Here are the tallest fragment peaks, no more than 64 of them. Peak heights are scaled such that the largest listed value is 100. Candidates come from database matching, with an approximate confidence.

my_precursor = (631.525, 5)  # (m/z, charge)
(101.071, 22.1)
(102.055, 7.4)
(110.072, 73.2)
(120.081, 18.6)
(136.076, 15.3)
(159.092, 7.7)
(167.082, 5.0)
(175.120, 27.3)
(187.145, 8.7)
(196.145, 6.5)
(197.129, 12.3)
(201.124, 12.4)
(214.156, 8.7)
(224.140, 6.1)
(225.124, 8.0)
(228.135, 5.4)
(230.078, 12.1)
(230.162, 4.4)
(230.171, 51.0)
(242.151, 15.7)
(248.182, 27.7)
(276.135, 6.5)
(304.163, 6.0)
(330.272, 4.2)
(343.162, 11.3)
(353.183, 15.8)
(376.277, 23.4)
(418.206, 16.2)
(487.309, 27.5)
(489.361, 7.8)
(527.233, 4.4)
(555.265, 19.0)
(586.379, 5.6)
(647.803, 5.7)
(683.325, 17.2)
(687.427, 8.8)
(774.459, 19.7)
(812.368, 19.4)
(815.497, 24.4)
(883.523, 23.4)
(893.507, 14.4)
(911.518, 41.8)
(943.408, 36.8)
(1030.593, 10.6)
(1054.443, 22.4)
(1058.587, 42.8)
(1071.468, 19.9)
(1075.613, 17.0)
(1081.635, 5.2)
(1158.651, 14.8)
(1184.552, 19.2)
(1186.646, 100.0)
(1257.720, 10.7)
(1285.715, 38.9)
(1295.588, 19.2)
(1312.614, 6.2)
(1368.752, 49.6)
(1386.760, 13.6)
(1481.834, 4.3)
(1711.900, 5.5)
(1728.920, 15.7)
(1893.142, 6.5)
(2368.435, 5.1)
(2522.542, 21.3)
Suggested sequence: K(tmt)EVTSHFQVTLNDIQLQMEQHNER
P(correct): 90%
Other possibilities: (tmt)-KEVTSHFQVTLNDIQLQMEQHNER (10%)
Elemental formula: C132[13C]4H218N39[15N]O44S; Calculated mass: 3152.5876 Da; Backbone bonds with an ion: 20 of 23; From protein: Alpha-taxilin (TXLNA, P40222); Taxon: Homo sapiens; Order taken from the database: K1-E2, L11-D13
Annotation for the leading candidate:
(101.071, 22.1) (immonium Q)
(102.055, 7.4) (immonium E)
(110.072, 73.2) (immonium H)
(120.081, 18.6) (immonium F)
(136.076, 15.3) (n/a)
(159.092, 7.7) (n/a)
(167.082, 5.0) (n/a)
(175.120, 27.3) (y1)
(187.145, 8.7) (n/a)
(196.145, 6.5) (n/a)
(197.129, 12.3) (n/a)
(201.124, 12.4) (int(VT))
(214.156, 8.7) (int(IQ-CO))
(224.140, 6.1) (n/a)
(225.124, 8.0) (n/a)
(228.135, 5.4) (int(QV))
(230.078, 12.1) (int(ND))
(230.162, 4.4) (n/a)
(230.171, 51.0) (tag ion)
(242.151, 15.7) (int(IQ))
(248.182, 27.7) (n/a)
(276.135, 6.5) (int(FQ))
(304.163, 6.0) (y2)
(330.272, 4.2) (a1)
(343.162, 11.3) (int(LND))
(353.183, 15.8) (n/a)
(376.277, 23.4) (n/a)
(418.206, 16.2) (y3)
(487.309, 27.5) (b2)
(489.361, 7.8) (n/a)
(527.233, 4.4) (y8-H2O++)
(555.265, 19.0) (y4)
(586.379, 5.6) (b3)
(647.803, 5.7) (y10-H2O++)
(683.325, 17.2) (y5)
(687.427, 8.8) (b4)
(774.459, 19.7) (b5)
(812.368, 19.4) (y6)
(815.497, 24.4) (n/a)
(883.523, 23.4) (a6)
(893.507, 14.4) (b6-H2O)
(911.518, 41.8) (b6)
(943.408, 36.8) (y7)
(1030.593, 10.6) (a7)
(1054.443, 22.4) (y8-NH3)
(1058.587, 42.8) (b7)
(1071.468, 19.9) (y8)
(1075.613, 17.0) (n/a)
(1081.635, 5.2) (n/a)
(1158.651, 14.8) (a8)
(1184.552, 19.2) (y9)
(1186.646, 100.0) (b8)
(1257.720, 10.7) (a9)
(1285.715, 38.9) (b9)
(1295.588, 19.2) (y10-NH3)
(1312.614, 6.2) (y10)
(1368.752, 49.6) (b10-H2O)
(1386.760, 13.6) (b10)
(1481.834, 4.3) (b11-H2O)
(1711.900, 5.5) (b13-NH3)
(1728.920, 15.7) (b13)
(1893.142, 6.5) (n/a)
(2368.435, 5.1) (n/a)
(2522.542, 21.3) (n/a)

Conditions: Species sampled: Homo sapiens. Experimental condition: strain: iPSC line with NKX2-1 GFP and SFTPC tdTomato reporters; material: iPSC-derived alveolar epithelial type 2 cells; genotype: doxycycline-inducible KRAS G12D in AAVS1; extract: whole proteome; tmt mix: doxycycline vs vehicle. The proteins had been digested by trypsin. Data acquired on Q Exactive HF-X. Fragment peaks have been charge-reduced to 1+ wherever their charge could be determined.